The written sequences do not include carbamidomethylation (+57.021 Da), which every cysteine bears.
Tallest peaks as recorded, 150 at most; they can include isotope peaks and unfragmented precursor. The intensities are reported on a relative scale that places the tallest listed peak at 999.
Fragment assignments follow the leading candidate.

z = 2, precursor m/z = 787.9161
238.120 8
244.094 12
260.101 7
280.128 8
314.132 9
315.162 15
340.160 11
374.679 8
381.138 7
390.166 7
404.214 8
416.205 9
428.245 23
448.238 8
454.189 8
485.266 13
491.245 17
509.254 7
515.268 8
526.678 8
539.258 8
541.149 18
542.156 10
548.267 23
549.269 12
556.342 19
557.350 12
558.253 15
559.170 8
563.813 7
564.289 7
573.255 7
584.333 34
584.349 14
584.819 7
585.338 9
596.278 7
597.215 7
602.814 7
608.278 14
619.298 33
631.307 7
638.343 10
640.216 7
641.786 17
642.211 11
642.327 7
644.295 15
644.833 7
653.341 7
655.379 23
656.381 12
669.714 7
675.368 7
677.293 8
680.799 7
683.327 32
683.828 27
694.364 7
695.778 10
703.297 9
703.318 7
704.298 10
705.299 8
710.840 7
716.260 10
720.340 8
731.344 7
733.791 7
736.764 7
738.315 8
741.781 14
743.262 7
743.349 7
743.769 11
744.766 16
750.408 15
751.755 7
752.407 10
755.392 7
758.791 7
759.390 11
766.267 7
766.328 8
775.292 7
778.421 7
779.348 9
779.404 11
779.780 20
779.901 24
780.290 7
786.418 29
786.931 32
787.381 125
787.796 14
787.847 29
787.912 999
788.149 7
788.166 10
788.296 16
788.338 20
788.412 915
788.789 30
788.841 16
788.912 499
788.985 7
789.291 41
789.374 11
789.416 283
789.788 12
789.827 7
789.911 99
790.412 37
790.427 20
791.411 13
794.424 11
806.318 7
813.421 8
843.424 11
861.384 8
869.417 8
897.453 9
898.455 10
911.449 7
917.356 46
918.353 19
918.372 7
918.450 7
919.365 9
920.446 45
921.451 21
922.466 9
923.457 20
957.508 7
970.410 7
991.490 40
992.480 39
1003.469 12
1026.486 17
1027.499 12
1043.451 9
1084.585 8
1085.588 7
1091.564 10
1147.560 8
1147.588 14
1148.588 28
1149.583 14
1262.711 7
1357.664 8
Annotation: y4 at 404.214; y5 +S at 491.245; y6 +G at 548.267; y7 +A at 619.298; y10 +MGI at 920.446; y11 +A at 991.490; y13 +GV at 1147.588; b3 +KAD at 315.162; b4 +I at 428.245; b5 +G at 485.266; b6 +V at 584.333; b7 +A at 655.379; b9 +MG at 843.424; b12 +IAG at 1084.585; b15 +SDA at 1357.664; b7-NH3 at 638.343; a6 at 556.342; parent-NH3++ at 779.404; parent++ at 787.912; y6 M+1 at 549.269; a6 M+1 at 557.350; b6 M+1 at 585.338; b7 M+1 at 656.381; y10 M+1 at 921.451; b12 M+1 at 1085.588
Proposed sequence: KADIGVAMGIAGSDAAK
Certainty: 0.99
Molecular formula: C66H115N19O23S
Precursor error: +2.7 ppm
Matched intensity: 30%
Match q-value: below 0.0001
Protein: Potassium-transporting ATPase alpha chain 1 (ATP4A, P20648)
Residues: 738-754

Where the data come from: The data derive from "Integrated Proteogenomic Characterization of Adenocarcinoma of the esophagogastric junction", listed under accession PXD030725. The biological material was derived from Homo sapiens. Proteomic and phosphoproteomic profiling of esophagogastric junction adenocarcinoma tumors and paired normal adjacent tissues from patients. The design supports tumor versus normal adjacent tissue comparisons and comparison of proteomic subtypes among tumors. Recorded for this sample: material: esophagogastric junction tissue. Cleaved with trypsin. Spectrometer: autoflex.